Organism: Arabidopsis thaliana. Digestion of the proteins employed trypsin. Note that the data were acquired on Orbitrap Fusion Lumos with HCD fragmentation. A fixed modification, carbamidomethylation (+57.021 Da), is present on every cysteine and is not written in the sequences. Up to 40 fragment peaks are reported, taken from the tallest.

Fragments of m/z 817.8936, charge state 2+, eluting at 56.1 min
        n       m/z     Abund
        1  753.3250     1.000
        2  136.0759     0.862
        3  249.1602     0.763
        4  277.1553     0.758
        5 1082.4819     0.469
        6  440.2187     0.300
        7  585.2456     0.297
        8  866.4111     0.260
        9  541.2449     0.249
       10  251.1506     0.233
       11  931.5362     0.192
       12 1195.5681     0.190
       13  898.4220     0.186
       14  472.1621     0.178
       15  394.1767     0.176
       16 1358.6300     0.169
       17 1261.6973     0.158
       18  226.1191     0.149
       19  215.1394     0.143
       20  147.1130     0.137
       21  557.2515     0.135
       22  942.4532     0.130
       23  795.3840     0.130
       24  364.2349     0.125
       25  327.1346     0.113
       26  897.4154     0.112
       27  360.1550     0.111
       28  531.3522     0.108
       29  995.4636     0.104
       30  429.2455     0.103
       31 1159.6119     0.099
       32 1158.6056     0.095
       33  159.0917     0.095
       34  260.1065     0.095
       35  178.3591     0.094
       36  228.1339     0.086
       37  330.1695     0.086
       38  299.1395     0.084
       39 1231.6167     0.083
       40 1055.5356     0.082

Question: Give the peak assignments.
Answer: 147.1130 [y1]; 394.1767 [y3]; 541.2449 [y4]; 753.3250 [y6]; 866.4111 [y7]; 1082.4819 [y9]; 1195.5681 [y10]; 1358.6300 [y11]; 277.1553 [b2]; 440.2187 [b3]; 249.1602 [a2]; 299.1395 [int(YY-28)]; 327.1346 [int(YY)]; 330.1695 [int(LSE)]; 360.1550 [int(PDF)]; 136.0759 [imm. Y]

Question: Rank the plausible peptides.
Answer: IYYLSELPDFCSK, 0.99

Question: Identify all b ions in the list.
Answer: b2 and b3.